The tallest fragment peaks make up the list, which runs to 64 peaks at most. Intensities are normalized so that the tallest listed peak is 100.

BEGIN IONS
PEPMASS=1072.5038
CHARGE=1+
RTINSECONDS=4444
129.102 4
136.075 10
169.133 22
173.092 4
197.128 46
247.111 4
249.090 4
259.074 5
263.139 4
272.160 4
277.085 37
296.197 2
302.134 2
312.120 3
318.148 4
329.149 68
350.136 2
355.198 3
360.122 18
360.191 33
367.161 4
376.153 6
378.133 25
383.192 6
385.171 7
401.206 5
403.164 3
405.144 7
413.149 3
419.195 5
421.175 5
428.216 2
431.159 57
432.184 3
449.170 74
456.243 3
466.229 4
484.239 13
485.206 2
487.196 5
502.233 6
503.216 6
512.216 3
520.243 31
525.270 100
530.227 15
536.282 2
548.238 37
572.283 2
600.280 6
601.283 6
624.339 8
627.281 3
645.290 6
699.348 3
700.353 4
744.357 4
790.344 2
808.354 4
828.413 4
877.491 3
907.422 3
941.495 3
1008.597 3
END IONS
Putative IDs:
1. M(+15.99)ETAVPVYF, probability 99%
PTMs: oxidation on M1 | Elemental formula: C50H73N9O15S | Theoretical neutral mass: 1071.4947 Da | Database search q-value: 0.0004 | Protein: BOS complex subunit NCLN (NCLN, Q969V3) | Residues: 137-145
Peak annotations: 136.075 [imm(Y)] | 169.133 [int(VP-CO)] | 173.092 [int(TA)] | 197.128 [int(VP)] | 249.090 [a2] | 263.139 [int(VY)] | 272.160 [int(TAV)] | 277.085 [b2] | 296.197 [int(VPV)] | 302.134 [int(ETA)] | 329.149 [y2] | 350.136 [a3] | 360.191 [int(PVY)] | 378.133 [b3] | 385.171 [b4-CH4SO] | 421.175 [a4] | 428.216 [y3] | 431.159 [b4-H2O] | 449.170 [b4] | 484.239 [b5-CH4SO] | 520.243 [a5] | 525.270 [y4] | 530.227 [b5-H2O] | 548.238 [b5] | 624.339 [y5] | 627.281 [b6-H2O] | 645.290 [b6] | 744.357 [b7] | 907.422 [b8]

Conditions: Species: Homo sapiens. Conditions of this sample: strain: LP-1; material: cell line MHC class I immunopeptides; extract: sequential acetonitrile elution (mix). Undigested sample; no protease applied. How were the spectra acquired? On Q Exactive, using HCD.